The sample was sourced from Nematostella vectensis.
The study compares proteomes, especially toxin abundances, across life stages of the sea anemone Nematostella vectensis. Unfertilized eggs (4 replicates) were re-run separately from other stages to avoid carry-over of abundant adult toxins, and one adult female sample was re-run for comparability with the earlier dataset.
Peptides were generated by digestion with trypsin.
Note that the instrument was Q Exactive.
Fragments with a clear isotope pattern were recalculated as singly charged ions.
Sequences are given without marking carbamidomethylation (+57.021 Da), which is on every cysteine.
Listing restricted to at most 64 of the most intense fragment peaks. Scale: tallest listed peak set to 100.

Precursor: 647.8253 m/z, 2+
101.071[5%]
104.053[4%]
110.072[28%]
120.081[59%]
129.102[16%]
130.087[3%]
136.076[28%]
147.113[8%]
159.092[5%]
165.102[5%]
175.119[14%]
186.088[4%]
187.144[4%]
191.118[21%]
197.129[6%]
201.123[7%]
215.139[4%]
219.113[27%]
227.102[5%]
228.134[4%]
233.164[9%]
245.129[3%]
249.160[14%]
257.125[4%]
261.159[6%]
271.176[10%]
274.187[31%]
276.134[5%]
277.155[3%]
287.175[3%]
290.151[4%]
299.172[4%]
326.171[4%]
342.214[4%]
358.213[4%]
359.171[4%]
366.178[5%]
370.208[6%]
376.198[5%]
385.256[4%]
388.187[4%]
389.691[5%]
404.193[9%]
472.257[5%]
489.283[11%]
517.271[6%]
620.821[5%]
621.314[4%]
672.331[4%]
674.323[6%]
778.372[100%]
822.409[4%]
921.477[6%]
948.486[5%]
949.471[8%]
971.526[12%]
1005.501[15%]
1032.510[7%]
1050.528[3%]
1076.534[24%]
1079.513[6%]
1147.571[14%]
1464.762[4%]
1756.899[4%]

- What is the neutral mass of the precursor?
  Using (m/z − 1.00728) × 2, the mass is 1293.636 Da.

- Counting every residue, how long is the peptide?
  Its length is 12 residues.

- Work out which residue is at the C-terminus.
  The residue is arginine (R).

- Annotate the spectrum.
  175.119 (y1 +R) | 274.187 (y2 +V) | 778.372 (y6) | 389.691 (y6++) | 948.486 (y8 +GI) | 1005.501 (y9 +G) | 1076.534 (y10 +A) | 1147.571 (y11 +A) | 219.113 (b2 +FA) | 290.151 (b3 +A) | 404.193 (b5 +GG) | 517.271 (b6 +I) | 191.118 (a2) | 376.198 (a5) | 489.283 (a6) | 186.088 (int. AGG) | 228.134 (int. GGI) | 257.125 (int. AAGG) | 299.172 (int. AGGI) | 120.081 (imm(F)) | 136.076 (imm(Y))

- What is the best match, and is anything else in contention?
  FAAGGIPYEDVR
Confidence: 0.99

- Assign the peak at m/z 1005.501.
  It is y9 at m/z 1005.501: the last 9 residues (GGIPYEDVR), charge 1+.

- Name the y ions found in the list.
  y1, y2, y6, y8, y9, y10 and y11.